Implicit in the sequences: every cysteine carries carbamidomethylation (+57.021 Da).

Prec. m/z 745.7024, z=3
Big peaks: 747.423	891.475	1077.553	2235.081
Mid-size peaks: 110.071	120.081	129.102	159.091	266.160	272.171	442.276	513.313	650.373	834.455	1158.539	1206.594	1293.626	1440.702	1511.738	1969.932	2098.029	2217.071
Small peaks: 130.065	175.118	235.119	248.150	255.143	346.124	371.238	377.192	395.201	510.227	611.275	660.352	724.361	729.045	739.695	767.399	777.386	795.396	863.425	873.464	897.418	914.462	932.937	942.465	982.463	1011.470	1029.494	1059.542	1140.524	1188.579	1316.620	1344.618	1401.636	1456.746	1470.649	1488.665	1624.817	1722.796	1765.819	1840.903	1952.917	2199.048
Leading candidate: HKEDTLAFSEWGSPHAAVPR
Match confidence: 99%
Elemental formula: C100H147N29O30
Theoretical neutral mass: 2234.0869 Da
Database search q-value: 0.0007
Protein: Pancreatic polypeptide prohormone (PPY, P01298)
Position in protein: 69-88
Protein's organism: Homo sapiens
Interpreted peaks: 2235.081 -> parent, 747.423 -> y7, 891.475 -> y9, 1077.553 -> y10, 110.071 -> imm. H, 2098.029 -> y19, 1293.626 -> y12, 1158.539 -> b10, 1969.932 -> y18, 650.373 -> y6, 272.171 -> y2, 159.091 -> imm. W, 513.313 -> y5, 834.455 -> y8, 266.160 -> b2, 1440.702 -> y13, 120.081 -> imm. F, 1206.594 -> y11, 442.276 -> y4, 1511.738 -> y14, 795.396 -> b7, 1401.636 -> b12, 1140.524 -> b10-H2O, 942.465 -> b8, 1029.494 -> b9, 248.150 -> b2-H2O, 1059.542 -> y10-H2O, 1488.665 -> b13, 371.238 -> y3, 724.361 -> b6, 1344.618 -> b11, 377.192 -> b3-H2O, 982.463 -> b18(2+), 873.464 -> y9-H2O, 235.119 -> int PH, 1840.903 -> y17, 510.227 -> b4, 1188.579 -> y11-H2O, 739.695 -> parent-H2O(3+), 767.399 -> a7, 897.418 -> b16(2+), 1722.796 -> b15, 395.201 -> b3, 255.143 -> y2-NH3, 175.118 -> y1, 932.937 -> b17(2+), 1952.917 -> y18-NH3, 1470.649 -> b13-H2O, 611.275 -> b5, 1316.620 -> a11, 346.124 -> int EDT, 777.386 -> b7-H2O, 1624.817 -> y15

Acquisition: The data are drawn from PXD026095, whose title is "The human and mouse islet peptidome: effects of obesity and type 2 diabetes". Species in the dataset: Homo sapiens and Mus musculus. No protease was added before measurement. The instrument used was Q Exactive.